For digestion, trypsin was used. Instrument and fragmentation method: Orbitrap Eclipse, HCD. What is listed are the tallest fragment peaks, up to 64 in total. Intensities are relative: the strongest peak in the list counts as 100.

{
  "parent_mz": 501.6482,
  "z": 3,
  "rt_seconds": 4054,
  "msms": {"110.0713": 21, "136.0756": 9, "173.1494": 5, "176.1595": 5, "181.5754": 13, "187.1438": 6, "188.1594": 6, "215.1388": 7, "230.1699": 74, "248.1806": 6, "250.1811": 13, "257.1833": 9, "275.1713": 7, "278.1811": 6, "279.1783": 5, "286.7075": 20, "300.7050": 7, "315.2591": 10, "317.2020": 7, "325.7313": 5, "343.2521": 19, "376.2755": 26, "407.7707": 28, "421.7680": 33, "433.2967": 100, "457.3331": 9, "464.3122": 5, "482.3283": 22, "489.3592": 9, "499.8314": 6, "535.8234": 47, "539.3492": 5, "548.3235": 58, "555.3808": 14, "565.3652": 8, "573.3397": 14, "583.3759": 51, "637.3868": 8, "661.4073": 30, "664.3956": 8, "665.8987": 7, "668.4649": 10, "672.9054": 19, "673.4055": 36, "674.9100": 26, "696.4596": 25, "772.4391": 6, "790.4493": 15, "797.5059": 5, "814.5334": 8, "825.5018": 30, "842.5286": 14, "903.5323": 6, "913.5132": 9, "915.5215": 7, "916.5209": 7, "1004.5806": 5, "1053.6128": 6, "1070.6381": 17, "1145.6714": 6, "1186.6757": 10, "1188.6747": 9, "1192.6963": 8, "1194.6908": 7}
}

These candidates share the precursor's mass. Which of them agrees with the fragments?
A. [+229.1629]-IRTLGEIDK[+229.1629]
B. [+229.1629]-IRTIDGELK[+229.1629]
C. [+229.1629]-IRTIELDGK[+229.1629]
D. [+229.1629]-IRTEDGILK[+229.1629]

It is C, [+229.1629]-IRTIELDGK[+229.1629]. How many b and y ions does each candidate match? 7 for A, 8 for B, 14 for C and 7 for D.

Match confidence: high
Labelled peaks:
* 433.2967 = y2
* 230.1699 = intact tag
* 548.3235 = y3
* 583.3759 = b3-17
* 535.8234 = b7^2
* 421.7680 = b5^2
* 661.4073 = y4
* 825.5018 = b5-17
* 376.2755 = y1
* 696.4596 = b4-17
* 482.3283 = b2-17
* 343.2521 = b1
* 1070.6381 = b7
* 790.4493 = y5
* 842.5286 = b5
* 250.1811 = b2^2
* 315.2591 = a1
* 814.5334 = a5
* 215.1388 = TI internal
* 300.7050 = b3^2
* 1053.6128 = b7-17
* 772.4391 = y5-18
* 187.1438 = TI-28 internal
* 903.5323 = y6
* 1004.5806 = y7